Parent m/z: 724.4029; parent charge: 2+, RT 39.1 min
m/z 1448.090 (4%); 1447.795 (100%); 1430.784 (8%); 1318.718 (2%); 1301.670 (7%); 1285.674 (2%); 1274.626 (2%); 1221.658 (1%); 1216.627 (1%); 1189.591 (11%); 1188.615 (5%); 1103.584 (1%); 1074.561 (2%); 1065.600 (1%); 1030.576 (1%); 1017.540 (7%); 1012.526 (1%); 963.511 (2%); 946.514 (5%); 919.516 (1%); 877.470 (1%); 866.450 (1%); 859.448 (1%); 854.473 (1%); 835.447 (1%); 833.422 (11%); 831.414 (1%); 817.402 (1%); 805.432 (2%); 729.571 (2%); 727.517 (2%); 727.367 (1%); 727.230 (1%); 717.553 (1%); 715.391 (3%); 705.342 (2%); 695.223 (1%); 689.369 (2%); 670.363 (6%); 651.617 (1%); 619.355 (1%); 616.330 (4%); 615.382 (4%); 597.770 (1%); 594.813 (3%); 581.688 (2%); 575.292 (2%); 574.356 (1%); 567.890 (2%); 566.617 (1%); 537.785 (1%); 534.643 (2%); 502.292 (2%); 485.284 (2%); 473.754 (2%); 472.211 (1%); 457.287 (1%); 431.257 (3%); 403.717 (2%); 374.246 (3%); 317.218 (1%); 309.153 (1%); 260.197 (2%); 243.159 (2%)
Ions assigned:
y(2) 260.20
y(3) 317.22
y(4) 374.25
y(5) 431.26
y(6) 502.29
y(7) 615.38
y(10) 963.51
b(5) 485.28
b(7) 670.36
b(8) 833.42
b(9) 946.51
b(9)^2 473.75
b(10) 1017.54
b(11) 1074.56
b(11)^2 537.79
b(13) 1188.62
b(13)^2 594.81
b(14) 1301.67
a(5) 457.29
a(8) 805.43
precursor-H2O^2 715.39
precursor 1447.80
Best candidate: RAASVANYLAGGGIK (prob. 99%)
PTMs: none
Elemental formula: C63H106N20O19
Calculated monoisotopic mass: 1446.7943 Da
Intensity explained: 68%
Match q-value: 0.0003
Precursor neutral mass: 1446.791 Da
Order not fixed by the main ion series: R1-V5, A6-N7

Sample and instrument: Proteolysis was carried out with trypsin. Mass spectrometer: timsTOF Pro.